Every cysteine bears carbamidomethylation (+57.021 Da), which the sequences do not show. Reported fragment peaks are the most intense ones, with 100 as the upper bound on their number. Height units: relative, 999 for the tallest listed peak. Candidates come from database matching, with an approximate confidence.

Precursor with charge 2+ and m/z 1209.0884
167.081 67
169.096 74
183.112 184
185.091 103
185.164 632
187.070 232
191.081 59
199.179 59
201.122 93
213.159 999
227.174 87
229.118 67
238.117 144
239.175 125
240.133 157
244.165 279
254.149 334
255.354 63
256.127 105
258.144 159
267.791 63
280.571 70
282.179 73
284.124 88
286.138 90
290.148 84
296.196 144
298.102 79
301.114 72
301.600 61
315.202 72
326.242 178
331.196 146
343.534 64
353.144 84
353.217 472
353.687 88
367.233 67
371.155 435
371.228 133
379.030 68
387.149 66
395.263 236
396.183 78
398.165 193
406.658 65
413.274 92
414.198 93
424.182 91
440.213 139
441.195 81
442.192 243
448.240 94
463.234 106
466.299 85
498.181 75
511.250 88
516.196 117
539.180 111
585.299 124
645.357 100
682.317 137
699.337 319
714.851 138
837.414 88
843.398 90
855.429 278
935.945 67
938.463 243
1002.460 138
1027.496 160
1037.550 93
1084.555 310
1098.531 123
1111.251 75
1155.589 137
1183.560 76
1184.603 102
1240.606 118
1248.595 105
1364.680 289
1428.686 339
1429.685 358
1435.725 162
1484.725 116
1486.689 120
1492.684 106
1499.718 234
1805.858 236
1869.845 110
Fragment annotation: 448.240 = y4 | 585.299 = y5 | 699.337 = y6 | 855.429 = y8 | 1002.460 = y9 | 1248.595 = y11 | 1492.684 = y13 | 213.159 = b2 | 326.242 = b3 | 413.274 = b4 | 201.122 = y2-NH3 | 682.317 = y6-NH3 | 837.414 = y8-H2O | 938.463 = y9-CH4SO | 1184.603 = y11-CH4SO | 1428.686 = y13-CH4SO | 1499.718 = y14-CH4SO | 395.263 = b4-H2O | 466.299 = b5-H2O | 185.164 = a2 | 238.117 = internal SAP-H2O | 256.127 = internal SAP | 284.124 = internal DAP | 371.155 = internal PSAD | 442.192 = internal PSADA | 1429.685 = y13-CH4SO iso1
Match: VIISAPSADAPM(+15.99)FVM(+15.99)GVNHETAK, 90%
Chemical formula: C105H169N27O34S2
Calculated mass: 2416.1767 Da
Error: -6.0 ppm
Explained intensity: 43%
Backbone bonds with an ion: 10 of 22
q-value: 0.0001
From protein: Glyceraldehyde-3-phosphate dehydrogenase (Fjoh_4590, A5FB24)
Position in protein: 118-140
Neutral mass: 2416.162 Da
Residues the ladder does not order: V1-I2, A5-A10, P11-M12, F13-V14, G16-V17, E20-K23

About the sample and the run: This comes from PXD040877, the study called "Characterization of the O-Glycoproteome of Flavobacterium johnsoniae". The sample under study is from Flavobacterium johnsoniae UW101. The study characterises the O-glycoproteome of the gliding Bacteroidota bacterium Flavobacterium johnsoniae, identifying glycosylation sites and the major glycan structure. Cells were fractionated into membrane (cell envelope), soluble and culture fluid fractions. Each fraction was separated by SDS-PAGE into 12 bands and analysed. Sample conditions: strain: UW101; material: soluble fraction; extract: SDS-PAGE gel bands, trypsin digest. The peptides come from proteins digested with trypsin. The experiment used Orbitrap Fusion Lumos as its mass spectrometer.